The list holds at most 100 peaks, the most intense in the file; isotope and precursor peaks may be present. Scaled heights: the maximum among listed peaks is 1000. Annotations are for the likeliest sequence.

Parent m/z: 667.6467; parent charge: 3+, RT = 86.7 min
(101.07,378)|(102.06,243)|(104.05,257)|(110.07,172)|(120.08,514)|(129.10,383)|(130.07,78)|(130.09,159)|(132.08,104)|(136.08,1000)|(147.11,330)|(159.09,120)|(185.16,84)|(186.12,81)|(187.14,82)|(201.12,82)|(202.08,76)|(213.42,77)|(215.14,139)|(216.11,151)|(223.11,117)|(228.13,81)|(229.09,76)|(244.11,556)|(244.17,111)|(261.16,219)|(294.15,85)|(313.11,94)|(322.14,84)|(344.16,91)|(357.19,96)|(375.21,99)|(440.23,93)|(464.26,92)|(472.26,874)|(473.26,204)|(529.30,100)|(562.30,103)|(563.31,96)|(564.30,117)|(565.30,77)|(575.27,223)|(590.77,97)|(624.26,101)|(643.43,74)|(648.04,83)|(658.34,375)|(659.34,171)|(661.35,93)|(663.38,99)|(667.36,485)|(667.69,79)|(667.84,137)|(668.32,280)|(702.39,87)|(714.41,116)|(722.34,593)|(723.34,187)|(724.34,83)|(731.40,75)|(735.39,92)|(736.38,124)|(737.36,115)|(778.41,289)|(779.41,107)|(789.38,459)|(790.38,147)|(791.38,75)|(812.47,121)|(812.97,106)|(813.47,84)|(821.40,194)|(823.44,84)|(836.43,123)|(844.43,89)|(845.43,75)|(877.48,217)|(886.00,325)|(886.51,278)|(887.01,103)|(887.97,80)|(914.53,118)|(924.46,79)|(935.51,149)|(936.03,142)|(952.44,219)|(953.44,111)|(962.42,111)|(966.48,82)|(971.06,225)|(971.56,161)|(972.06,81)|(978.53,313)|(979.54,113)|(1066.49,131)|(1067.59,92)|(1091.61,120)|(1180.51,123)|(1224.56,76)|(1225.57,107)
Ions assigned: immonium Y = 136.08 | y4 = 472.26 | y6 = 722.34 | immonium F = 120.08 | b6 = 789.38 | y1-H2O = 129.10 | a1 = 101.07 | b5 = 658.34 | y1 = 147.11 | immonium M = 104.05 | immonium E = 102.06 | y5 = 575.27 | b7 = 952.44 | y4 M+1 = 473.26 | y7 = 821.40 | y6 M+1 = 723.34 | b5 M+1 = 659.34 | y1-NH3 = 130.09 | b6 M+1 = 790.38 | b8 = 1066.49 | b9 = 1180.51 | b7 M+1 = 953.44 | b4 = 529.30 | y3 = 375.21 | b9++ = 590.77 | y6 M+2 = 724.34 | int. NN = 229.09 | b6 M+2 = 791.38
Ranked matches:
* QRLMEMYNNVFCPPMK	99%
PTMs: none | Chemical formula: C87H137N23O23S4 | Precursor mass error: +2.1 ppm | Share of listed intensity explained: 45% | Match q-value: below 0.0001 | Organism: Mus musculus | Neutral mass: 1999.918 Da | Order taken from the database: Q1-M4, P14-M15

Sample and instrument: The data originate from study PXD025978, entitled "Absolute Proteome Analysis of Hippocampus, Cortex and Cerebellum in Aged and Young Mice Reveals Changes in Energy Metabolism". The material is from Mus musculus. Conditions of this sample: strain: C57BL/10J; extract: SDS lysate, MED FASP LysC and trypsin digest. The peptides come from proteins digested with trypsin. Instrument: Q Exactive HF; fragmentation: HCD.